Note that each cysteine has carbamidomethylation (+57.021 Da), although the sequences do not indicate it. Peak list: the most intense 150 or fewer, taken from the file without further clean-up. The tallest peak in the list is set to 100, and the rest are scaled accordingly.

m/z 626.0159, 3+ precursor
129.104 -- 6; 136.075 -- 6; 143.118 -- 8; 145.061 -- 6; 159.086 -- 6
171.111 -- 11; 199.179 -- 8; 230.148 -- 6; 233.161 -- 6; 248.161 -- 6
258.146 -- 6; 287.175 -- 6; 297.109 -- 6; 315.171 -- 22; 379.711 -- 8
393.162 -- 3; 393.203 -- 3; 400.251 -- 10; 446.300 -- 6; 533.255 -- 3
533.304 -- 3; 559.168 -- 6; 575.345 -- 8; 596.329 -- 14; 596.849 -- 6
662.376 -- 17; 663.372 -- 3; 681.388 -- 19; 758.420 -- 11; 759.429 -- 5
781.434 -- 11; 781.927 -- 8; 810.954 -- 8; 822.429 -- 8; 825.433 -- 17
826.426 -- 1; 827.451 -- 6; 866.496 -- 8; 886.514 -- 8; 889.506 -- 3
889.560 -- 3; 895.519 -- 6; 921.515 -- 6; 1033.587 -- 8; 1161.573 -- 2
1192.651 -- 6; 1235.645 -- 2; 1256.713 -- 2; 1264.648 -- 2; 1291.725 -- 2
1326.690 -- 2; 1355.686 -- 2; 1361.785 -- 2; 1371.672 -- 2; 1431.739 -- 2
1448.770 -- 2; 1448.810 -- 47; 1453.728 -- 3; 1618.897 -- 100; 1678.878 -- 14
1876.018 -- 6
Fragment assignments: 143.118 GI-CO internal, 145.061 b2+, 171.111 GI internal, 230.148 a3+, 258.146 b3+, 315.171 b4+, 379.711 y6++, 596.329 y10++, 681.388 y12++, 758.420 y6+, 759.429 y6+ 13C, 781.434 y14++, 825.433 b10-H2O+, 866.496 y16++, 886.514 y7+, 1033.587 y8+, 1326.690 b14-H2O+, 1361.785 y12+, 1431.739 y13-NH3+, 1448.810 y13+, 1618.897 y15+
Suggested sequence: SGIGISGIGTFKPELIMR
P(correct): 99%
Could also be: none found
Mods: none
Elemental formula: C84H142N22O24S
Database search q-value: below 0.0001
Observed mass: 1875.026 Da
Stretches of unproven order: S1-G2, G7-I8, G9-T10, P13-R18

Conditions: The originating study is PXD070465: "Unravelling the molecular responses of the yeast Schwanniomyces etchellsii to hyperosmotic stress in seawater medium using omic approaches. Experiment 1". Sample conditions: organism: Schwanniomyces etchellsii; strain: CECT 11406; material: yeast cells. Peptides were generated by digestion with trypsin. MS/MS acquired on TripleTOF 6600+.